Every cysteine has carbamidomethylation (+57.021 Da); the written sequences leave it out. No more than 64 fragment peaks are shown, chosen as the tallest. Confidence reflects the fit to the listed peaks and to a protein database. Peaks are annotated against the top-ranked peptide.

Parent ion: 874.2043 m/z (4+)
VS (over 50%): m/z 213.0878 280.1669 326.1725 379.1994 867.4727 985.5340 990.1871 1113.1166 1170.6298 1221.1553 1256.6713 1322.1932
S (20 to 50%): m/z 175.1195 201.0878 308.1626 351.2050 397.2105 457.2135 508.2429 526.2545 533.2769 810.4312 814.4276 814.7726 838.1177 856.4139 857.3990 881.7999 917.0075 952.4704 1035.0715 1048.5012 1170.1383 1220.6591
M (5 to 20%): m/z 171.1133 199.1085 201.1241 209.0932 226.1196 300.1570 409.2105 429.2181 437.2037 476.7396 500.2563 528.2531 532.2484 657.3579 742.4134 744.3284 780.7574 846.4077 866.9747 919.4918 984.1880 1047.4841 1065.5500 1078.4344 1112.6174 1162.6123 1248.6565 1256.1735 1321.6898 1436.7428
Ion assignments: 175.1195 (y1), 1065.5500 (y9), 533.2769 (y9(2+)), 867.4727 (y15(2+)), 917.0075 (y16(2+)), 985.5340 (y17(2+)), 657.3579 (y17(3+)), 1035.0715 (y18(2+)), 1113.1166 (y20(2+)), 742.4134 (y20(3+)), 1170.6298 (y21(2+)), 780.7574 (y21(3+)), 1221.1553 (y22(2+)), 1256.6713 (y23(2+)), 838.1177 (y23(3+)), 1322.1932 (y24(2+)), 881.7999 (y24(3+)), 919.4918 (y25(3+)), 990.1871 (y27(3+)), 326.1725 (b3), 397.2105 (b4), 526.2545 (b5), 209.0932 (b2-H2O), 308.1626 (b3-H2O), 379.1994 (b4-H2O), 508.2429 (b5-H2O), 199.1085 (a2), 171.1133 (int. VA), 201.0878 (int. AE), 213.0878 (int. PD), 226.1196 (int. QP), 300.1570 (int. VAE), 457.2135 (int. PDIM), 528.2531 (int. PDIMA)
Peptide candidates: {"EPVAEPDIMATN[+0.9840]GVVHVITNVLQPPAN[+0.9840]RPQER": "leaning", "EPVAEPDIMATN[+0.9840]GVVHVITNVLQPPANRPQ[+0.9840]ER": "doubtful"}
Localization is not certain.
Species: Homo sapiens

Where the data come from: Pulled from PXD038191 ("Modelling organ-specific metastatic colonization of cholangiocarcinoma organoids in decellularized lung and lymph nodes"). The specimen is from Homo sapiens. Experimental condition: material: decellularized lung tissue. Proteins were proteolysed with trypsin. Fragmentation was carried out by HCD, with Orbitrap Fusion Lumos as the instrument.